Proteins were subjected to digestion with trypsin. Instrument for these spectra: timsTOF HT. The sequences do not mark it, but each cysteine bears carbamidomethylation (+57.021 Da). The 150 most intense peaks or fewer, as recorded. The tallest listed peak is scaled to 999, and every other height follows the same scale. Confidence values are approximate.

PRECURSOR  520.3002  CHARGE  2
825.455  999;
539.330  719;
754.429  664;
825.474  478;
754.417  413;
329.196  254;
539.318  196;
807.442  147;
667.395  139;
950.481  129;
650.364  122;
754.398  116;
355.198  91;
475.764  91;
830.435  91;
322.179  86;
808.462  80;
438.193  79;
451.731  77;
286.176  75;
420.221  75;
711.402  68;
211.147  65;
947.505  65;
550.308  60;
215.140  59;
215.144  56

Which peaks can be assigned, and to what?
- 329.196: y3 +GPR
- 539.330: y5 +PL
- 667.395: y6 +Q
- 754.417: y7 +S
- 825.455: y8 +A
- 215.140: b2 +TL
- 286.176: b3 +A
- 711.402: b7
- 650.364: y6-NH3
- 807.442: y8-H2O
- 355.198: b4-H2O

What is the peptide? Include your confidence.
TLASQPLGPR
Assignment confidence: 99%

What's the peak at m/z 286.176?
The m/z 286.176 peak is b3, meaning the first 3 residues (TLA), charge 1+.

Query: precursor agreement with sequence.
The calculated value is m/z 520.2984, and the resulting error is +3.5 ppm.

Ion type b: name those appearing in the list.
b2, b3 and b7.

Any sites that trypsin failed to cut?
The peptide contains none.